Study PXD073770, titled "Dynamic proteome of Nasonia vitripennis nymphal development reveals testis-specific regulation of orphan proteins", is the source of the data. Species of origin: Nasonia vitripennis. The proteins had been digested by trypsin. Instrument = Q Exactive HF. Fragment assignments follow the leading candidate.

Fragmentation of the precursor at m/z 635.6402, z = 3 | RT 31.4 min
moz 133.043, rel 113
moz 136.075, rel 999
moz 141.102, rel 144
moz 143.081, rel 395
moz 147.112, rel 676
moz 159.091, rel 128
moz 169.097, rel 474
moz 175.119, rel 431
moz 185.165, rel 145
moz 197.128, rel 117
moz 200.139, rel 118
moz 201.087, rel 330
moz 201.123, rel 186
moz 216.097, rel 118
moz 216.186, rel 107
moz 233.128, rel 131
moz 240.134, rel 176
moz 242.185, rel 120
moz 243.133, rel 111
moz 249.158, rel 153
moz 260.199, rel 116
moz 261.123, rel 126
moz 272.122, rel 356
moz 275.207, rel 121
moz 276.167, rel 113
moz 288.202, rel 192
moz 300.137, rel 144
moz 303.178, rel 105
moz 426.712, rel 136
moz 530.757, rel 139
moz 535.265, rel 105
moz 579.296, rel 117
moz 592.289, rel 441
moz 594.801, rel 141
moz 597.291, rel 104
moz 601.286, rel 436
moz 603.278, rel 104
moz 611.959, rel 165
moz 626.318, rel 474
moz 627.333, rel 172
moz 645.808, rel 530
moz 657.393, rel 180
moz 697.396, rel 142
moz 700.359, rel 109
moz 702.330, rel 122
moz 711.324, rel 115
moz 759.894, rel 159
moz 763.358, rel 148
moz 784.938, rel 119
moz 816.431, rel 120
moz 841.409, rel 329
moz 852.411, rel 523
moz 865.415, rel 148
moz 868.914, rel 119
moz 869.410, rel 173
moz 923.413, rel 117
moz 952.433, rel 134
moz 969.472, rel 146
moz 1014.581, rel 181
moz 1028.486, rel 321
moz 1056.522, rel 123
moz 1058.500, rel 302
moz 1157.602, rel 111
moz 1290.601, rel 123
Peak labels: 175.119 = y1, 303.178 = y2, 1056.522 = y9, 597.291 = y10^2, 1290.601 = y11, 645.808 = y11^2, 711.324 = y12^2, 868.914 = y15^2, 611.959 = y16^3, 169.097 = b2, 240.134 = b3, 702.330 = y12-18^2, 141.102 = a2, 869.410 = y15^2 isotope
Candidates:
  APAMLMPHESTVAHEQR [98%]
Formula: C80H129N25O25S2 | Precursor mass error: -2.4 ppm | Protein match: Cytosolic purine 5'-nucleotidase (100121482, A0A7M7M201) | Residues: 547-563 | Protein's organism: Nasonia vitripennis